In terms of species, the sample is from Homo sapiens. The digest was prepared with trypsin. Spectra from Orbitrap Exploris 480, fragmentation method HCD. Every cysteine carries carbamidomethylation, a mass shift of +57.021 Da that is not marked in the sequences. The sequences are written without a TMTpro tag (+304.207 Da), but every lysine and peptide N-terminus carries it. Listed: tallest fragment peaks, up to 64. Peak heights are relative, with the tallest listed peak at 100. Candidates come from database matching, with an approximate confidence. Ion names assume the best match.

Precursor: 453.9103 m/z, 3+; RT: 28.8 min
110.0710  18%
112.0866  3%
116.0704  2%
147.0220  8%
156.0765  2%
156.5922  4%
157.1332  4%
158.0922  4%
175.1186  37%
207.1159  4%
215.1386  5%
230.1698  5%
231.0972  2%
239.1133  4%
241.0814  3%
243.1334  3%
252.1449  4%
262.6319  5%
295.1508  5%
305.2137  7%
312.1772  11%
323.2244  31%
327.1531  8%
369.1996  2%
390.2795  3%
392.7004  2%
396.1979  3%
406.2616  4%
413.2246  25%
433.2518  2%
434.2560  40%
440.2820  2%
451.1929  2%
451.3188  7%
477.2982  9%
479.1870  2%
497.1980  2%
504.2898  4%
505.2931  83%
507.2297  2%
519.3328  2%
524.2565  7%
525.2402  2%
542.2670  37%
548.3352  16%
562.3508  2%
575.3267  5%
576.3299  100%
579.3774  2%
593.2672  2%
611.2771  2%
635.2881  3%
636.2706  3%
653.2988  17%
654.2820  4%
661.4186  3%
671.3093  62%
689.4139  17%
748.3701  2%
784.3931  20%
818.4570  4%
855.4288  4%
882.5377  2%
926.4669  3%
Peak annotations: 175.1186 [y1], 312.1772 [y2], 156.5922 [y2^2], 413.2246 [y3], 207.1159 [y3^2], 542.2670 [y4], 671.3093 [y5], 784.3931 [y6], 392.7004 [y6^2], 855.4288 [y7], 926.4669 [y8], 434.2560 [b1], 505.2931 [b2], 576.3299 [b3], 689.4139 [b4], 818.4570 [b5], 158.0922 [y1-17], 295.1508 [y2-17], 396.1979 [y3-17], 524.2565 [y4-18], 525.2402 [y4-17], 262.6319 [y4-18^2], 653.2988 [y5-18], 654.2820 [y5-17], 327.1531 [y5-18^2], 406.2616 [a1], 477.2982 [a2], 548.3352 [a3], 661.4186 [a4], 215.1386 [int. LE-28], 231.0972 [int. ET], 239.1133 [int. TH], 243.1334 [int. LE], 497.1980 [int. EETH], 110.0710 [Imm-H], 112.0866 [Imm-R-17], 305.2137 [whole tag]
Putative peptide: EAALEETHR
How sure: secure, 99%
Modified residues: only the fixed ones | Calculated monoisotopic mass: 1358.7115 Da | Mass error: -1.8 ppm | Bond coverage: 8 of 8 | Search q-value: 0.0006 | Observed mass: 1358.709 Da